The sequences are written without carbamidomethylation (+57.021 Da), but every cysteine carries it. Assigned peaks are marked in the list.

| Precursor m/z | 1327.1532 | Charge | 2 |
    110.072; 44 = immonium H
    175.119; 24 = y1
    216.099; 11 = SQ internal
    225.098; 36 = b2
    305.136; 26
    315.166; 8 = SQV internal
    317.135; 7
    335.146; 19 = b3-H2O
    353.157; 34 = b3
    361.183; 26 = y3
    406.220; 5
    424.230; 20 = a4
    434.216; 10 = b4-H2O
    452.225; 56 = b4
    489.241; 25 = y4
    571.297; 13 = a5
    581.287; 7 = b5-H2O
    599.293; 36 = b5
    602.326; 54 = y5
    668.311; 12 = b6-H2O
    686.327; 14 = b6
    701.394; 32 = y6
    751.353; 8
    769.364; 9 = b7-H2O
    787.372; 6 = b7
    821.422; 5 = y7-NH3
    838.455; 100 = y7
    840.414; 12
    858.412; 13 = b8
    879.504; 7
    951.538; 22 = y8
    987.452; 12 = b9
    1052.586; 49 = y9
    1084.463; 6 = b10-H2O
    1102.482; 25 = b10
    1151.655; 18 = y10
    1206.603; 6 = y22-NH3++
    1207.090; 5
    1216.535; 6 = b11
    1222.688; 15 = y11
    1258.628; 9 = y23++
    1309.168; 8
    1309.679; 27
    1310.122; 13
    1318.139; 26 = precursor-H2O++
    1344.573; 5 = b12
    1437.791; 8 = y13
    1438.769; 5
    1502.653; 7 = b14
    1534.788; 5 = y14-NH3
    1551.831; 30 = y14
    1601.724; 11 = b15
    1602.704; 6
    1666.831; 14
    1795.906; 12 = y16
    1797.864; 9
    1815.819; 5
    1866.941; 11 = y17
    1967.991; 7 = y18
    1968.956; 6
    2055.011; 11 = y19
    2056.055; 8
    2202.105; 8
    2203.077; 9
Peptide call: HSQVFSTAEDNQSAVTIHVLQGER
Est. probability: 99%
Mods: none | Elemental formula: C112H177N35O40 | Precursor mass error: +1.0 ppm | Matched intensity: 83% | Bond coverage: 22 of 23 | Precursor neutral mass: 2652.292 Da

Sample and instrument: Protease used: trypsin. The mass spectrometer used was Q Exactive HF, with HCD as the fragmentation method.